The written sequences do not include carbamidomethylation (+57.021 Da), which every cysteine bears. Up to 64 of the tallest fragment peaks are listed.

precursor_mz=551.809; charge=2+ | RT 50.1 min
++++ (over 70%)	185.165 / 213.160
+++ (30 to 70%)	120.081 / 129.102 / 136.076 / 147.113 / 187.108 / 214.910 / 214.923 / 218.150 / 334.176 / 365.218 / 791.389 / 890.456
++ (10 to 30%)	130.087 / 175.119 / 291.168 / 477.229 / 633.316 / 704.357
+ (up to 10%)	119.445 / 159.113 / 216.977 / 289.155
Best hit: IVVSAGVGEGSK
Estimated probability: 0.99
Alternatives: none
PTMs: none
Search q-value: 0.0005
Protein match: Large ribosomal subunit protein uL5 (rplE, B9L6M1)
Location: 34-45
Precursor neutral mass: 1101.603 Da
Order not shown by the fragments: I1-V2, G6-V7, G8-E9, G10-S11
Peak annotations: 185.17 (a2) | 213.16 (b2) | 890.46 (y10) | 147.11 (y1) | 791.39 (y9) | 129.10 (y1-H2O) | 187.11 (internal VS) | 704.36 (y8) | 130.09 (y1-NH3) | 477.23 (y5) | 633.32 (y7) | 291.17 (y3) | 159.11 (internal VS-CO)

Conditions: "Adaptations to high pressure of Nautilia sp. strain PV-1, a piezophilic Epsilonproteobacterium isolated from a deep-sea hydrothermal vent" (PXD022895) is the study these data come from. The sample derives from Nautilia sp. PV-1. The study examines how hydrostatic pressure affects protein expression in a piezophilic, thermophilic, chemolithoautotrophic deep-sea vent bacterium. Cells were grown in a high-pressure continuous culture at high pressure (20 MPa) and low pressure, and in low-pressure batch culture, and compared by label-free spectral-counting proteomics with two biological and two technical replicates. Sample conditions: strain: PV-1; material: cells; genome: NZ_CP026530. Digestion enzyme: trypsin. Spectra from Q Exactive HF.